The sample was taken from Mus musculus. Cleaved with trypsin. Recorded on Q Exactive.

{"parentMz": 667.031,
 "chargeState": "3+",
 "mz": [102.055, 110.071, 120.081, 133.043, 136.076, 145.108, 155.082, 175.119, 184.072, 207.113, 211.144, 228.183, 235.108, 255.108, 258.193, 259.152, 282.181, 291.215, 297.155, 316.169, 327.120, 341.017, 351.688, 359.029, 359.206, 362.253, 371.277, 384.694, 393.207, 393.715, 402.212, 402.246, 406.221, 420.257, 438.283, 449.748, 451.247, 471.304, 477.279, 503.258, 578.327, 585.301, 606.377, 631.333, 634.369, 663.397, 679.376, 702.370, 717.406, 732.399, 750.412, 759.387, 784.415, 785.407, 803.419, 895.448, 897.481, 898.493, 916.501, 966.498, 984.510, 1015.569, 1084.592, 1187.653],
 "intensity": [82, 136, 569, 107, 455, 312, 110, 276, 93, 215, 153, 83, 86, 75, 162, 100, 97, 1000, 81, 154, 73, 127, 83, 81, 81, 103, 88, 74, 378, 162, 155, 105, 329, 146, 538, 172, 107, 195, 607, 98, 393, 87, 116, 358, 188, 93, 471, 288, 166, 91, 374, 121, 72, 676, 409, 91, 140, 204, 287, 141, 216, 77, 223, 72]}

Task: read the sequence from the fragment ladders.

The precursor appears at m/z 667.031 with charge 3+; its neutral mass is 1998.071 Da.

Take water plus a proton (19.018) as the start and read the y series from the C-terminus:
y1 291.215: +272.197 = K(+144.10)
y2 420.257: +129.042 = E
y3 477.279: +57.022 = G
y4 578.327: +101.048 = T
y5 679.376: +101.049 = T
y6 750.412: +71.036 = A
y7 897.481: +147.069 = F
y8 984.510: +87.029 = S
Delta mass, final y ion to intact peptide (MH+): 1014.57 = a gap (residues unknown)

We read the b series from the N-terminus, starting from a proton (1.007):
b1 259.152: +258.145 = N with the terminal +144.10
b2 406.221: +147.069 = F
b4 631.333: +225.112 = possibly P + Q (order not shown)
b5 702.370: +71.037 = A
b6 803.419: +101.049 = T
b7 916.501: +113.082 = L/I
b8 1015.569: +99.068 = V

That gives (itraq4)-NF<225.112>ATLVSFATTGEK(itraq4); these steps do not settle the rest. L stands for leucine or isoleucine, which have the same mass.

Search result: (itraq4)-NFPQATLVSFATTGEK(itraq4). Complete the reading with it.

PQ accounts for the 225.112 gap (calc. 225.111).
Peptide mass: 1998.067 Da (calculated).

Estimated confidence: confident, 99%
Matched peaks:
102.055 → imm. E
120.081 → imm. F
145.108 → intact tag
207.113 → int. SF-CO
235.108 → int. SF
259.152 → b(1)
291.215 → y(1)
297.155 → int. PQA
402.246 → y(2)-H2O
406.221 → b(2)
420.257 → y(2)
477.279 → y(3)
578.327 → y(4)
631.333 → b(4)
679.376 → y(5)
702.370 → b(5)
732.399 → y(6)-H2O
750.412 → y(6)
785.407 → b(6)-H2O
803.419 → b(6)
897.481 → y(7)
898.493 → b(7)-H2O
916.501 → b(7)
966.498 → y(8)-H2O
984.510 → y(8)
1015.569 → b(8)
1084.592 → b(9)-H2O